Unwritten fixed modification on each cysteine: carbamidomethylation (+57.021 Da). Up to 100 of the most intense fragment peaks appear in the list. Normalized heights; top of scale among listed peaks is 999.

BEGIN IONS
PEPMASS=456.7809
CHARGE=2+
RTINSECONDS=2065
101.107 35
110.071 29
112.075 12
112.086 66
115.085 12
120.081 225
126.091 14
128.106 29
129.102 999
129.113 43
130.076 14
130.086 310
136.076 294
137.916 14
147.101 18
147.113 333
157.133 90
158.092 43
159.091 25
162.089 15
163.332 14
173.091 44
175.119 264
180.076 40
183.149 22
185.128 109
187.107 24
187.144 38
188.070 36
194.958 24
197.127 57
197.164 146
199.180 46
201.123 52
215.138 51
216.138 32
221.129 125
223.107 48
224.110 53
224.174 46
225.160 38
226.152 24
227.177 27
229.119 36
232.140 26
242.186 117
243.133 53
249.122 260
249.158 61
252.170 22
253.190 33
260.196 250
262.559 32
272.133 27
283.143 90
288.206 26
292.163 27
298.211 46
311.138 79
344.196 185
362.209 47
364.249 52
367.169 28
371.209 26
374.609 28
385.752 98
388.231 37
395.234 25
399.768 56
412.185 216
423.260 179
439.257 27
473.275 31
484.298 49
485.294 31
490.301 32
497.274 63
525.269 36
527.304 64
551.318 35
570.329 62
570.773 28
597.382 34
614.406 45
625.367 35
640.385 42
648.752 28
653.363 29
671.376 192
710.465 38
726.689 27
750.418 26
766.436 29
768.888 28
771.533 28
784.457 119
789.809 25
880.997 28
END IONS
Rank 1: KLTFYLK (prob. 99%)
Modifications: none | Theoretical neutral mass: 911.5480 Da | Error: -0.9 ppm | Measured neutral mass: 911.547 Da
Peak labels: y1 147.113, y2 260.196, y3 423.260, y4 570.329, y5 671.376, y6 784.457, b2 242.186, b4 490.301, b5 653.363, y1-H2O 129.102, y1-NH3 130.086, b2-H2O 224.174, b2-NH3 225.160, b4-NH3 473.275, a1 101.107, a5 625.367, internal-LTF-H2O 344.196, internal-LTF 362.209, internal-TFY 412.185, internal-LTFY 525.269, Imm-F 120.081, Imm-Y 136.076

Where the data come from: Recorded for this sample: run type: standard. Fragmentation was carried out by HCD. The sample consists of synthetic peptides.